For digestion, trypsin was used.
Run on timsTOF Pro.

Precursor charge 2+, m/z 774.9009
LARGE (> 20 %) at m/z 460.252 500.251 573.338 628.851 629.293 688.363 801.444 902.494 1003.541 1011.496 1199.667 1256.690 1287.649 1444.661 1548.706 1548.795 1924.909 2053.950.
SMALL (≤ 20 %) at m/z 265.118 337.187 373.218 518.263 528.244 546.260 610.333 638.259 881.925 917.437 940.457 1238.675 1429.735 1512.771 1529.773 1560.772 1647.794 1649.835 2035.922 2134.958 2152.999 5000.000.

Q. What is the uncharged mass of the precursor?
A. 1547.787 Da, found by subtracting 1.00728 from the m/z and multiplying the difference by 2.

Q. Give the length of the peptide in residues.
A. 14 residues in total.

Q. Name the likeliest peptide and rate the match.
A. EYGPVTTIDISPTR [very strong]

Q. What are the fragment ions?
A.
- 373.218: y_3
- 460.252: y_4
- 573.338: y_5
- 688.363: y_6
- 801.444: y_7
- 902.494: y_8
- 1003.541: y_9
- 1199.667: y_11
- 1256.690: y_12
- 628.851: y_12++
- 546.260: b_5
- 1238.675: y_12-H2O
- 528.244: b_5-H2O
- 629.293: b_6-H2O
- 265.118: a_2
- 518.263: a_5
- 1548.795: precursor